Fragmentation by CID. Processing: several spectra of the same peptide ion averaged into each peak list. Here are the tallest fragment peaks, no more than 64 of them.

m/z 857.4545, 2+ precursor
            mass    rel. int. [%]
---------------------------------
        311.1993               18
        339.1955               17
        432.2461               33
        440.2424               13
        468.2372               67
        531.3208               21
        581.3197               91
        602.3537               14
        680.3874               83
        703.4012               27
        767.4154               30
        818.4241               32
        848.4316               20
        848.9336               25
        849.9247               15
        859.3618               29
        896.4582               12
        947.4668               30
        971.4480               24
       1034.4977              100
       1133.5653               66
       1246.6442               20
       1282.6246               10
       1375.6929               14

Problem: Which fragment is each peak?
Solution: 432.2461 is y4, 531.3208 is y5 +V, 602.3537 is y6 +A, 703.4012 is y7 +T, 818.4241 is y8 +D, 947.4668 is y9 +E, 1034.4977 is y10 +S, 1133.5653 is y11 +V, 1246.6442 is y12 +I, 1375.6929 is y13 +E, 339.1955 is b4, 468.2372 is b5 +E, 581.3197 is b6 +I, 680.3874 is b7 +V, 767.4154 is b8 +S, 896.4582 is b9 +E, 1282.6246 is b13, 311.1993 is a4, 440.2424 is a5, 848.4316 is precursor-H2O^2+, 848.9336 is precursor-NH3^2+

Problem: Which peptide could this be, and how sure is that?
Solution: PGAIEIVSEDTAVTVGR - secure, 99%

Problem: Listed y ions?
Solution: y4, y5, y6, y7, y8, y9, y10, y11, y12 and y13.